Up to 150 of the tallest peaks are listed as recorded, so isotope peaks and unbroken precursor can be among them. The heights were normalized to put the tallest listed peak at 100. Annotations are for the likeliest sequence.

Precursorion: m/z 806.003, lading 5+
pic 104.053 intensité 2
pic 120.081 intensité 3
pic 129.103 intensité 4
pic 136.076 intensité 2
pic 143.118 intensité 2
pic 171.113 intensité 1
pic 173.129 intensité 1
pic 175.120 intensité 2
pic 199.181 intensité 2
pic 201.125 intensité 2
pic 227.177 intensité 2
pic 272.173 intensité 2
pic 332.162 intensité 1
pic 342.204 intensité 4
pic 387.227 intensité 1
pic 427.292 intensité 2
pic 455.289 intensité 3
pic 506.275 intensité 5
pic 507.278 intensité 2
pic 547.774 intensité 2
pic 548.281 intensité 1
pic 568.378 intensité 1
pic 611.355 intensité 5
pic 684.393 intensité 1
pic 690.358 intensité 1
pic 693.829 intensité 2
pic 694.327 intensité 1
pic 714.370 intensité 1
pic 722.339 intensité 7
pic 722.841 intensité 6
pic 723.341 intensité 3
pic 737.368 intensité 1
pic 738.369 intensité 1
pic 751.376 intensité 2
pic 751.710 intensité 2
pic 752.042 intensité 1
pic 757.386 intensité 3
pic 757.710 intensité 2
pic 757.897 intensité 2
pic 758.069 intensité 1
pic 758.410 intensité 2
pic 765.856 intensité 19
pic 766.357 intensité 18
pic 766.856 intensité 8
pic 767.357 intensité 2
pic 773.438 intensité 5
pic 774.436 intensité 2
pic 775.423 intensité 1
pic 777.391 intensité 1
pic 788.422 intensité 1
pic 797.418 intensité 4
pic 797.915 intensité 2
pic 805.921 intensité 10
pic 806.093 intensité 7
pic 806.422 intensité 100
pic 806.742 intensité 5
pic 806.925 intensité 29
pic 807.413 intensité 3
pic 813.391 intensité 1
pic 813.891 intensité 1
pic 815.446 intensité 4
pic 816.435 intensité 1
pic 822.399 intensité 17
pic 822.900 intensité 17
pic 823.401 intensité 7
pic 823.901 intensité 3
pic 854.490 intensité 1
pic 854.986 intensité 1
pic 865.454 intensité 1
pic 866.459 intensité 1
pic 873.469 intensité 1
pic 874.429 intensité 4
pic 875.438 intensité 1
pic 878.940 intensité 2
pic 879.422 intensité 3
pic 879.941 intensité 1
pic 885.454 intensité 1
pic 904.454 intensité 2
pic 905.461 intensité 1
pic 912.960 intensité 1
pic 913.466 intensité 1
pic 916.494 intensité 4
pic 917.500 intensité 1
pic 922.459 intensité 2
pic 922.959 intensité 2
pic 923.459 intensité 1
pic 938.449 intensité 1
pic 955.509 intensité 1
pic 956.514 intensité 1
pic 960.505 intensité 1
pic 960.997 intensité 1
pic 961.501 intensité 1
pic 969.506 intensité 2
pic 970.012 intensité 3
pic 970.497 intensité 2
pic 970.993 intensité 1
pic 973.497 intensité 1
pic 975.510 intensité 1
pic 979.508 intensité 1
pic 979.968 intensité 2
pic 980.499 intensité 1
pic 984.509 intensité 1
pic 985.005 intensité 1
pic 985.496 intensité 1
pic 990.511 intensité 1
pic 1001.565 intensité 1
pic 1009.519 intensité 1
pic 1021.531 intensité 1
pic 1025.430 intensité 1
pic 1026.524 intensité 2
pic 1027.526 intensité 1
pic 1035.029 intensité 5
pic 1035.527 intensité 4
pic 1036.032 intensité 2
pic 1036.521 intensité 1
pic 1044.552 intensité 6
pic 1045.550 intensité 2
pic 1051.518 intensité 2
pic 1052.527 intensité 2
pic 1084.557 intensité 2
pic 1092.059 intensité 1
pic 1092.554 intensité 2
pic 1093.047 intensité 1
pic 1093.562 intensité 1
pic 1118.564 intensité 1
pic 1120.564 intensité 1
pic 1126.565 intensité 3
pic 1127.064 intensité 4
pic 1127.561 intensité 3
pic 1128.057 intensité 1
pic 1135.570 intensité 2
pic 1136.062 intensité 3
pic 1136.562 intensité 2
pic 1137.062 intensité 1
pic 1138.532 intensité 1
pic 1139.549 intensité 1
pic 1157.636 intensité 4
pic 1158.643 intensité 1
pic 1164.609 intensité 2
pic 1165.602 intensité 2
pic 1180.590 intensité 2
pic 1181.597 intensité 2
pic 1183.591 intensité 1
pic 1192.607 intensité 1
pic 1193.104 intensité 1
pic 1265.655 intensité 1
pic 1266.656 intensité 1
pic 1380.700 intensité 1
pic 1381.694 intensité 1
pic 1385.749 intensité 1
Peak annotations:
mz,ion
765.86,y13++
766.36,y13++ isotope
822.90,y14++ isotope
822.40,y14++
766.86,y13++ 2nd isotope
823.40,y14++ 2nd isotope
722.34,y12++
722.84,y12++ isotope
1035.03,b19++
506.28,y4
1127.06,b21-H2O++ isotope
1035.53,b19++ isotope
120.08,imm. F
757.39,b21+++
723.34,y12++ 2nd isotope
1127.56,b21-H2O++ 2nd isotope
1136.06,b21++ isotope
1126.57,b21-H2O++
823.90,y14++ 3rd isotope
970.01,b18++ isotope
969.51,b18++
878.94,y15++
1136.56,b21++ 2nd isotope
1164.61,b10
922.46,y16++
767.36,y13++ 3rd isotope
1135.57,b21++
1036.03,b19++ 2nd isotope
227.18,internal LI
1092.55,y19-H2O++
199.18,internal LI-CO
547.77,y9++
922.96,y16++ isotope
104.05,imm. M
1051.52,b9
143.12,a2
136.08,imm. Y
175.12,y1
904.45,b8
1026.52,b19-NH3++
693.83,y11++
201.13,internal SL
1180.59,y21++
1052.53,b9 isotope
507.28,y4 isotope
694.33,y11++ isotope
775.42,b7
332.16,internal FPS
913.47,b17++ isotope
1128.06,b21-H2O++ 3rd isotope
173.13,internal SL-CO
923.46,y16++ 2nd isotope
1183.59,b22-NH3++
912.96,b17++
905.46,b8 isotope
1265.66,b11
1266.66,b11 isotope
813.39,y14-H2O++
960.51,b18-H2O++
1093.05,y19-H2O++ isotope
813.89,y14-H2O++ isotope
1381.69,b12 isotope
1137.06,b21++ 3rd isotope
1092.06,b20++
1380.70,b12
690.36,b19+++
171.11,b2
Best hit: GLIGYRDEFLTDTKGTGIMNSLLSGYEPYRGDFPSR
Match confidence: confident
Other contenders: none
Mods: none; Formula: C179H273N47O57S; Calculated mass: 4024.9629 Da; Explained intensity: 42%; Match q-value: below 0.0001; Protein match: Large ribosomal subunit assembly factor BipA (typA, Q729W6); Location: 452-487; Measured neutral mass: 4024.979 Da

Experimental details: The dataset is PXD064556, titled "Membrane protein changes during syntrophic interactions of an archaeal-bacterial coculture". Organisms in this study: Nitratidesulfovibrio vulgaris str. Hildenborough and Methanococcus maripaludis S2. Experimental condition: material: whole cells; medium: CCMA medium, anaerobic, 37 °C; time: stationary phase. Protease: trypsin. Fragmentation by HCD; spectra measured on Orbitrap Exploris 480.